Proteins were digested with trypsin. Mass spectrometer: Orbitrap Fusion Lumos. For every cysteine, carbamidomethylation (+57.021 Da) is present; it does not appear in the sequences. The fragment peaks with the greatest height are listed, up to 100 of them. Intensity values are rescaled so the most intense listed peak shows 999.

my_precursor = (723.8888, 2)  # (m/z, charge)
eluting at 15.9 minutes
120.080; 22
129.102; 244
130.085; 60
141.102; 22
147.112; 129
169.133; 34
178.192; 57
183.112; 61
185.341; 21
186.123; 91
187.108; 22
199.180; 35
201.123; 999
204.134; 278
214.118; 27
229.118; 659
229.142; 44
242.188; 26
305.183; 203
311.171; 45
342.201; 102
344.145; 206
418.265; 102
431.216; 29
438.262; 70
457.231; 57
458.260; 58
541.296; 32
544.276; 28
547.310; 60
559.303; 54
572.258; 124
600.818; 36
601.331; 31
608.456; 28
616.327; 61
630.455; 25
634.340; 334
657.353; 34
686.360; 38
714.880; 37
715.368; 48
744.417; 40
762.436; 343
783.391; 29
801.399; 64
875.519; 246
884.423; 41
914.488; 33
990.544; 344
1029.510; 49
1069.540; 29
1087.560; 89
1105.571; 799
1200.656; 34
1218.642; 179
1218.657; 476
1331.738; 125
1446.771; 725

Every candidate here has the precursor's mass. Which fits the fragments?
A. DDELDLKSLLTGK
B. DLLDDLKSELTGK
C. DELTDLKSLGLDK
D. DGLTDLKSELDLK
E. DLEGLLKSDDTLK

DLLDDLKSELTGK, listed as B. Count of matched b and y ions: 6 for A, 18 for B, 2 for C, 2 for D and 4 for E.

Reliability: confident
Marked peaks:
147.112 → y1
204.134 → y2
305.183 → y3
418.265 → y4
547.310 → y5
634.340 → y6
762.436 → y7
875.519 → y8
438.262 → y8++
990.544 → y9
1105.571 → y10
1218.657 → y11
1331.738 → y12
229.118 → b2
342.201 → b3
457.231 → b4
572.258 → b5
1029.510 → b9
129.102 → y1-H2O
130.085 → y1-NH3
186.123 → y2-H2O
187.108 → y2-NH3
616.327 → y6-H2O
744.417 → y7-H2O
1087.560 → y10-H2O
1200.656 → y11-H2O
201.123 → a2
714.880 → precursor-H2O++
715.368 → precursor-NH3++
1446.771 → precursor
242.188 → internal LK
344.145 → internal LDD
431.216 → internal SELT
458.260 → internal LKSE